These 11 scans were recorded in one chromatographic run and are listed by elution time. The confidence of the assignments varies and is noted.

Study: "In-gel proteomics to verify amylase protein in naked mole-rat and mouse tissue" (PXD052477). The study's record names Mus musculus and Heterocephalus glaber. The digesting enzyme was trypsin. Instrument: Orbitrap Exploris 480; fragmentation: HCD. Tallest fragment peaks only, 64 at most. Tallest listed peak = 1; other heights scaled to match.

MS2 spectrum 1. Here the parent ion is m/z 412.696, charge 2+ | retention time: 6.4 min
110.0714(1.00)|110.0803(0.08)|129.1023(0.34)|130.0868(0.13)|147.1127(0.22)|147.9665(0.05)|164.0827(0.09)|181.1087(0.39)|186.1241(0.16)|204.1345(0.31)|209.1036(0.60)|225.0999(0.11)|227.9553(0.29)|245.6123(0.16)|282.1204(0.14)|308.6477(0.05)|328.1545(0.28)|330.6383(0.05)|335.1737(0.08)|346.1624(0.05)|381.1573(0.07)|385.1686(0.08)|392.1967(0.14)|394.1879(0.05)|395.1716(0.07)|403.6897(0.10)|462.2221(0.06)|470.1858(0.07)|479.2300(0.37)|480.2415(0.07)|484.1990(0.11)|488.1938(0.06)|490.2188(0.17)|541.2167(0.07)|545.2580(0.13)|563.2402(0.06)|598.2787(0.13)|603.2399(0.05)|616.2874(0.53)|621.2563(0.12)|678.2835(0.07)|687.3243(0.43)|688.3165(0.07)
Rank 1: unassigned

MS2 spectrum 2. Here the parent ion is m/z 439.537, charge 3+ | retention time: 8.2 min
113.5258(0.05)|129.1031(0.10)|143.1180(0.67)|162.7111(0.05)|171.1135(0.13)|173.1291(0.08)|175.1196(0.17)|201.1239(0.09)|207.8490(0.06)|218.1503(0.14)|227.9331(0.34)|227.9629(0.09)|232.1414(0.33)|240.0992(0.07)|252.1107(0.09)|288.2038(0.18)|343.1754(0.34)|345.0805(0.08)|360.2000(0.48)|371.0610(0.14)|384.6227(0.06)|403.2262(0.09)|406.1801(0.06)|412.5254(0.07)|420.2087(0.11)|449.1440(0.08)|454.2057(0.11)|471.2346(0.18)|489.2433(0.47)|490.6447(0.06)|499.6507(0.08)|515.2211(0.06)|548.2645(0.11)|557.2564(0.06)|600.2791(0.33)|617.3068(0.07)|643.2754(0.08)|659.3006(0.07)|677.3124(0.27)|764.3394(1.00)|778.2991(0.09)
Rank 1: none found

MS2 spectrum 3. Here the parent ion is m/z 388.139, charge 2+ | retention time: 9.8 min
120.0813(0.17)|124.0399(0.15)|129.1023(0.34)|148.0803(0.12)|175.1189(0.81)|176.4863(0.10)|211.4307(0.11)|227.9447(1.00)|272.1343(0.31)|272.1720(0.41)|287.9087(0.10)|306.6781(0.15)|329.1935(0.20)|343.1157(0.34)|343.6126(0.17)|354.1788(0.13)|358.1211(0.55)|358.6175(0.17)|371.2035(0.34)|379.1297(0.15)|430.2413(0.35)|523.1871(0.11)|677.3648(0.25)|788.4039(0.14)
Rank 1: no confident match

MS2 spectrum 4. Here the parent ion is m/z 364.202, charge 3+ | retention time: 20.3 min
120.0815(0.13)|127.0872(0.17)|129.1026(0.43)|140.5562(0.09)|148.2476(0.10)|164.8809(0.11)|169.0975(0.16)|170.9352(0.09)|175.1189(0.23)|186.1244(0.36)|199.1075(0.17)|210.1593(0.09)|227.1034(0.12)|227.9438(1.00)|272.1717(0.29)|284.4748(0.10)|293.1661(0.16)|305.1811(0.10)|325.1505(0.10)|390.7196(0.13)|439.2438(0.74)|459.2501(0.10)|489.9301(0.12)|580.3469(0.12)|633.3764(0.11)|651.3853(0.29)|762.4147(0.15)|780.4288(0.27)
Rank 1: NVPEAFKGTK
Certainty: 0.95
Peak identities:
m/z 305.1811: y3 +GTK
m/z 580.3469: y5 +FK
m/z 651.3853: y6 +A
m/z 780.4288: y7 +E
m/z 390.7196: y7++
m/z 439.2438: y8++ +P
m/z 293.1661: y8+++
m/z 129.1026: y1-H2O
m/z 633.3764: y6-H2O
m/z 762.4147: y7-H2O
m/z 186.1244: a2
m/z 199.1075: int. PE-CO
m/z 227.1034: int. PE
m/z 120.0815: imm(F)

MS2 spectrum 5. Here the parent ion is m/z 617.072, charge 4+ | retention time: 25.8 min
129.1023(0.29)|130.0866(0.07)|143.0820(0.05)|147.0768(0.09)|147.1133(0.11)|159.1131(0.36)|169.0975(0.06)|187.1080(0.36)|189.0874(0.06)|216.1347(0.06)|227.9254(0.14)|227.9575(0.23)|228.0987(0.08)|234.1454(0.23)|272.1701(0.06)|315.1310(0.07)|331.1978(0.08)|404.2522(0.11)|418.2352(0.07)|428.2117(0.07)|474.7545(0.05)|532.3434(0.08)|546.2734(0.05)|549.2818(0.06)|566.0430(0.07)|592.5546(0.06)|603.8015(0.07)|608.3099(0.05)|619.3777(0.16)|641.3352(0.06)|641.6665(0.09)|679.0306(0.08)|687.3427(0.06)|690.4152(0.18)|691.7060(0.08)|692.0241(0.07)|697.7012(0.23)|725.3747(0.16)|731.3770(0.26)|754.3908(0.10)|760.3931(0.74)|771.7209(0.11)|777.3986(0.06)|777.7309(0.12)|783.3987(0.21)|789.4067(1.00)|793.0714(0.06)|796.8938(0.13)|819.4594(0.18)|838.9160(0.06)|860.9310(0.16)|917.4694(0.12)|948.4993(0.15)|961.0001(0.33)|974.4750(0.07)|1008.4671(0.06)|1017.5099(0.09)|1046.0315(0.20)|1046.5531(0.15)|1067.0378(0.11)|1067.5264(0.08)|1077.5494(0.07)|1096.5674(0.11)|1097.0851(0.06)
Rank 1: not identified

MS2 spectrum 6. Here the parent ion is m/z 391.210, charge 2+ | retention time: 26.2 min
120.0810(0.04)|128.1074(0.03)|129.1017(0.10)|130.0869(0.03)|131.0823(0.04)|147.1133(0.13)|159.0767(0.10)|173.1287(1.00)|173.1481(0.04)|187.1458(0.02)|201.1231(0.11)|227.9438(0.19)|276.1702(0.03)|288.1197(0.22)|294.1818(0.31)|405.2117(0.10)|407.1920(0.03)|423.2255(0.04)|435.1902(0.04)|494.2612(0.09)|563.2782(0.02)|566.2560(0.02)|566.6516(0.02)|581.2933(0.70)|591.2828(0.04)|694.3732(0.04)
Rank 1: SLSAEFK
Certainty: 0.99
Peak identities:
m/z 147.1133: y1 +K
m/z 294.1818: y2 +F
m/z 423.2255: y3 +E
m/z 494.2612: y4 +A
m/z 581.2933: y5 +S
m/z 694.3732: y6 +L
m/z 201.1231: b2 +SL
m/z 129.1017: y1-H2O
m/z 130.0869: y1-NH3
m/z 276.1702: y2-H2O
m/z 405.2117: y3-H2O
m/z 563.2782: y5-H2O
m/z 173.1287: a2
m/z 131.0823: int. SA-CO
m/z 159.0767: int. SA
m/z 288.1197: int. SAE
m/z 435.1902: int. SAEF
m/z 120.0810: imm(F)

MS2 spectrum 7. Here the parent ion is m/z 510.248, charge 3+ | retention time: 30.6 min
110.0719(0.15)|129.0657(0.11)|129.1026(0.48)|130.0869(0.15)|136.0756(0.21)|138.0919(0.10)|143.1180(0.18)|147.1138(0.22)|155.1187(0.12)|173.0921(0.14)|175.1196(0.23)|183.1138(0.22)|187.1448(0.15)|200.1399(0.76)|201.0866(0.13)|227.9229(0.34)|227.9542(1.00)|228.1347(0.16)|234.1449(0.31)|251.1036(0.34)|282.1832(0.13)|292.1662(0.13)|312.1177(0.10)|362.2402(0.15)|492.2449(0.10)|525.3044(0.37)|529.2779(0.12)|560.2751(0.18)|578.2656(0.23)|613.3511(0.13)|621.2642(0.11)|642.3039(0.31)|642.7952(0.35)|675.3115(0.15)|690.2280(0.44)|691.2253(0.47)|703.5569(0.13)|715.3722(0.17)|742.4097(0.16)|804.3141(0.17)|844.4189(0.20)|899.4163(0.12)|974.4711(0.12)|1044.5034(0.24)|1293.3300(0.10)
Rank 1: unidentified

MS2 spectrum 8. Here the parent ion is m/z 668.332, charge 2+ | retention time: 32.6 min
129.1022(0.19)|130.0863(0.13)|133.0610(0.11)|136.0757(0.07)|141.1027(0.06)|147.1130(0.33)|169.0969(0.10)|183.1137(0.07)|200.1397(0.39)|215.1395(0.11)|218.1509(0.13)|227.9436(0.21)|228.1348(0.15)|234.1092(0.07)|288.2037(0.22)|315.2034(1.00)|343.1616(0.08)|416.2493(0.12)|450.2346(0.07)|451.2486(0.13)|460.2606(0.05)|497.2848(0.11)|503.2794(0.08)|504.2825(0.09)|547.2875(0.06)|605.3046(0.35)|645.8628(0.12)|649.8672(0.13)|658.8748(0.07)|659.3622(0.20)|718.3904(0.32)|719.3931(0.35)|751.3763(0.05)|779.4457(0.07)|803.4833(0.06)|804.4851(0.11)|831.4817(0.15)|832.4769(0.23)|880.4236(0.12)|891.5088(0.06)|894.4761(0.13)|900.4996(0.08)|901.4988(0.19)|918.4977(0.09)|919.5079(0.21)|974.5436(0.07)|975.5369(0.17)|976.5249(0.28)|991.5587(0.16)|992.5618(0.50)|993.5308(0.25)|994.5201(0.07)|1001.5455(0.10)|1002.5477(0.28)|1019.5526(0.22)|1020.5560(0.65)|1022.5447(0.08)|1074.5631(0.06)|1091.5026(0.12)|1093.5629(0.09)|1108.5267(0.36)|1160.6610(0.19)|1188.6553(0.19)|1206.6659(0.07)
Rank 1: no confident match

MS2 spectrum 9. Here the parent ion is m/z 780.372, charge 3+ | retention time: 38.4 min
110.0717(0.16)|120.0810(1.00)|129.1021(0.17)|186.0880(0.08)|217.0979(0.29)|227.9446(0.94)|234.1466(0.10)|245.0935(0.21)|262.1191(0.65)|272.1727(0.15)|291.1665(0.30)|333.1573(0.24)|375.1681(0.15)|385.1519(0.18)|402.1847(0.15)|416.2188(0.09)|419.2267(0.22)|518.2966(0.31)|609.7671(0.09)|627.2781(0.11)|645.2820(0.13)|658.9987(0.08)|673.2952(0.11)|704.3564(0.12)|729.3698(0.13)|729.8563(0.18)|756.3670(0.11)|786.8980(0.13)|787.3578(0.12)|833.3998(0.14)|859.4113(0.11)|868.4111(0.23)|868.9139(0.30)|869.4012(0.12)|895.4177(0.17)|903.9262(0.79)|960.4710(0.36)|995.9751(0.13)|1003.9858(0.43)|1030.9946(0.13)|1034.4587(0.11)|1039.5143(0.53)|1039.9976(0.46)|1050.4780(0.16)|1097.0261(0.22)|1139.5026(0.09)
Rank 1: not identified

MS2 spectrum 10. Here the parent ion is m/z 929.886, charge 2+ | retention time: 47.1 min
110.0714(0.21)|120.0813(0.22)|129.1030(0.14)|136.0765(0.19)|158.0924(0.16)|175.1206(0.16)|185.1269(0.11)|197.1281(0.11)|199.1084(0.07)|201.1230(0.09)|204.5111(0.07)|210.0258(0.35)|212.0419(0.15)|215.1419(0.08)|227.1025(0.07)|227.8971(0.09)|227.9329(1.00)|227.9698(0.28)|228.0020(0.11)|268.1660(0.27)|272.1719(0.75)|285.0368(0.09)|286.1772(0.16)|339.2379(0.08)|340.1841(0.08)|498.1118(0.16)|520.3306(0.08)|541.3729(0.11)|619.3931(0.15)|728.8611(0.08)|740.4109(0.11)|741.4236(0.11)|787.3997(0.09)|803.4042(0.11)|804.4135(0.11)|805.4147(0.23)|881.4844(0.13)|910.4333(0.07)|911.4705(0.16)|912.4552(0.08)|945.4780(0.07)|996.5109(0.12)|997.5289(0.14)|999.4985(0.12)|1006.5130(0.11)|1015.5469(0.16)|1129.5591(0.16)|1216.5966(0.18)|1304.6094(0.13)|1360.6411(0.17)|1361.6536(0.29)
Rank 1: unknown

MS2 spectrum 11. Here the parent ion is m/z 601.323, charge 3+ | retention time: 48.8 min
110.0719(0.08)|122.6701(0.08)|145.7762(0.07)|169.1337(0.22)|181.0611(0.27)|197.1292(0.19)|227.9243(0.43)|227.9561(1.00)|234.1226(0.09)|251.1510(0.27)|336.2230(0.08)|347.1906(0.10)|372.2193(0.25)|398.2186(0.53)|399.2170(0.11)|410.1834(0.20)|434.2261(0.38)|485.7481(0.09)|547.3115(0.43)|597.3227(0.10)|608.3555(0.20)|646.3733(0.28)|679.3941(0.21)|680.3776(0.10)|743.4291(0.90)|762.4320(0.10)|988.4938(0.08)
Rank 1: unidentified